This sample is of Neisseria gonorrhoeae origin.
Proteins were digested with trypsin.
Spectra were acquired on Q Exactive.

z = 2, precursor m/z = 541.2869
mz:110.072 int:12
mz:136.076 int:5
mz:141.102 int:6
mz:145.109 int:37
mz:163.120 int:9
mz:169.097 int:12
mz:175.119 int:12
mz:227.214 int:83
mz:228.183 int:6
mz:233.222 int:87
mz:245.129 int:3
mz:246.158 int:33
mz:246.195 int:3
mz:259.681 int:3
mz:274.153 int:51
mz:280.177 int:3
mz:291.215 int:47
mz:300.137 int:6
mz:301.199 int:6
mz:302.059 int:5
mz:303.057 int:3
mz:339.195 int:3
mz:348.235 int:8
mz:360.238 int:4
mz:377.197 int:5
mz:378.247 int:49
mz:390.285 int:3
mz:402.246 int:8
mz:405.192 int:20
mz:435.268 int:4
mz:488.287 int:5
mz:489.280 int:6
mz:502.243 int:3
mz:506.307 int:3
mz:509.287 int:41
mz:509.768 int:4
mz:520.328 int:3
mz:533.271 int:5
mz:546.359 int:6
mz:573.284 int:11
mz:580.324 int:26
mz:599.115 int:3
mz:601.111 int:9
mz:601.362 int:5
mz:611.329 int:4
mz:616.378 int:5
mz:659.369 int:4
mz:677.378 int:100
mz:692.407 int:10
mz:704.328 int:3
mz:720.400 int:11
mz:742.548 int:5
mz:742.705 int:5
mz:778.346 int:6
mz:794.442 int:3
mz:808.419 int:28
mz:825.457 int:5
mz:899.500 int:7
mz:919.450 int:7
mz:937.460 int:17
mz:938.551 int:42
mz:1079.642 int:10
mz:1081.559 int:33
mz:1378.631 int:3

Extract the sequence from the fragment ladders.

The neutral mass of the precursor (m/z 541.2869, 2+) is 1080.559 Da.

y ladder (C-terminus first), start = water + proton (19.018):
y1 291.215: +272.197 = K(+144.10)
y2 378.247: +87.032 = S
y3 509.287: +131.040 = M
y4 580.324: +71.037 = A
y5 677.378: +97.054 = P
y6 808.419: +131.041 = M
From the last y ion up to MH+: 273.15 = E with the terminal +144.10

Take a proton (1.007) as the start and read the b series from the N-terminus:
b1 274.153: +273.146 = E with the terminal +144.10
b2 405.192: +131.039 = M
b3 502.243: +97.051 = P
b4 573.284: +71.041 = A
b5 704.328: +131.044 = M
Going from the last b ion to the whole peptide (MH+ minus water): 359.23 = possibly K(+144.10) + S

Result: [iTRAQ4plex]-EMPAMSK[iTRAQ4plex], 1080.555 Da (calculated).

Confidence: confident
Peak assignments:
internal PA-CO	141.102
whole tag	145.109
internal PA	169.097
a1+	246.158
b1+	274.153
y1+	291.215
internal MPA	300.137
y5++	339.195
y2-H2O+	360.238
a2+	377.197
y2+	378.247
b2+	405.192
b3+	502.243
y3+	509.287
b4+	573.284
y4+	580.324
y5-H2O+	659.369
y5+	677.378
b5+	704.328
y6+	808.419
p+	1081.559